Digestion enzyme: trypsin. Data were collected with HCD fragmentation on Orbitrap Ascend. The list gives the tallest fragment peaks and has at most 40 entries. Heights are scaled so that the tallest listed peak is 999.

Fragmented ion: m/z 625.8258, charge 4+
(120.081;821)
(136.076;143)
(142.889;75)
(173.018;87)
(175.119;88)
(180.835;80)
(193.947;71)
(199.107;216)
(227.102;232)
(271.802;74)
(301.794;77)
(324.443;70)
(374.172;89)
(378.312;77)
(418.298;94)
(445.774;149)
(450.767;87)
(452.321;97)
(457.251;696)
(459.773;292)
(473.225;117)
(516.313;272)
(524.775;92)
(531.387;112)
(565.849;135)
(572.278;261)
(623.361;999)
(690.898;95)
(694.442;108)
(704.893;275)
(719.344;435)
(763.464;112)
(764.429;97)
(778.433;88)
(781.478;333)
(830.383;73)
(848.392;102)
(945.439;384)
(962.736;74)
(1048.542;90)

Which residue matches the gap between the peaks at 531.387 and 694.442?
Difference 163.055, in line with tyrosine (Y) (residue mass 163.063).

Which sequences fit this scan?
[TMTpro]-ILYSHLVDYFPEFDGPQR
Estimated confidence: 99%
Could also be: none

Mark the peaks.
- 175.119: y1
- 457.251: y4
- 572.278: y5
- 719.344: y6
- 848.392: y7
- 945.439: y8
- 473.225: y8 2+
- 418.298: b1
- 531.387: b2
- 694.442: b3
- 781.478: b4
- 459.773: b5 2+
- 516.313: b6 2+
- 565.849: b7 2+
- 623.361: b8 2+
- 704.893: b9 2+
- 778.433: b10 2+
- 830.383: y7-H2O
- 763.464: b4-H2O
- 450.767: b5-H2O 2+
- 199.107: internal PE-CO
- 227.102: internal PE
- 374.172: internal FPE
- 120.081: imm. F
- 136.076: imm. Y

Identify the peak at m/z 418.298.
m/z: 418.298 | Ion: b1 | Description: the first residue (I), charge 1+

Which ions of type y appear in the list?
y1, y4, y5, y6, y7 and y8.

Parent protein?
Guanine nucleotide-binding protein subunit alpha-11 (GNA11, P29992), residues 283 to 300.